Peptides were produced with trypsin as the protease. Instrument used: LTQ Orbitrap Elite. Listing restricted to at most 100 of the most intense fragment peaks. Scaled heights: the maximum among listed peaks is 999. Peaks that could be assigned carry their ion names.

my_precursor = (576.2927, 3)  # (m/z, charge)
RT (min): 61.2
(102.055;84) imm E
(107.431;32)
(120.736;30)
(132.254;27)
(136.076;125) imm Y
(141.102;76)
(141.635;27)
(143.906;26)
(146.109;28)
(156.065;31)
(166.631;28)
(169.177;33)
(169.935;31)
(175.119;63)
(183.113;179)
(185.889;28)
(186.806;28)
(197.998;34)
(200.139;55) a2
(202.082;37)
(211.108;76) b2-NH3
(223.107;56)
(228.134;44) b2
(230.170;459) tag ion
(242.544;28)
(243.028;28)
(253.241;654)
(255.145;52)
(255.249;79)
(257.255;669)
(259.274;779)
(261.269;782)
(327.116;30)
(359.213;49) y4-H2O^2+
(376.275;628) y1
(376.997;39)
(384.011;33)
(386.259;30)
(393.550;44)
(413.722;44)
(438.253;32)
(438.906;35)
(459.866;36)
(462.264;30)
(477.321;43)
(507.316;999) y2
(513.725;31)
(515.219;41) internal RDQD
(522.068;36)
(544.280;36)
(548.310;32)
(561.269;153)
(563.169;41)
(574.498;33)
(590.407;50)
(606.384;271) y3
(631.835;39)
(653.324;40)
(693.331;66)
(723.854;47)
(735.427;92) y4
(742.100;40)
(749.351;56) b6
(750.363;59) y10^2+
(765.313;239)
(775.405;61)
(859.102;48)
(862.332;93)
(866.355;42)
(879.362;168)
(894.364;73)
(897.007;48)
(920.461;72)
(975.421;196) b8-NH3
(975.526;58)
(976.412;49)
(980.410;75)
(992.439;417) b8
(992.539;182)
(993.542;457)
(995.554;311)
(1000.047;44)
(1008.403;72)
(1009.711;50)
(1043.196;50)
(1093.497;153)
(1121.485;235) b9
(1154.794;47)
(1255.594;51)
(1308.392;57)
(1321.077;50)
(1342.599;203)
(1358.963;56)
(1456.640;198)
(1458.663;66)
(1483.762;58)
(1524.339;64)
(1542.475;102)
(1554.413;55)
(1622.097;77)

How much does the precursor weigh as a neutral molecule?
Taking the proton mass 1.00728 off the m/z and then multiplying by 3 gives 1725.856 Da.

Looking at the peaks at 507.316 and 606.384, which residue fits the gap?
The step is 99.068; valine (V) has residue mass 99.068 and matches it.

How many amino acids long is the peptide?
Peptide length = 12 residues.

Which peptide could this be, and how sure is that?
LNSYRDQDEVMK(tmt) 99%

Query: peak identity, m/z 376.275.
m/z 376.275 is labelled y1, which refers to the last residue (K), charge 1+.

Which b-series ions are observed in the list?
b2, b6, b8 and b9.

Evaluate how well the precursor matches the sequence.
The theoretical m/z is 576.2926, which gives an error of +0.2 ppm.

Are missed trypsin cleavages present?
1, C-terminal to R5.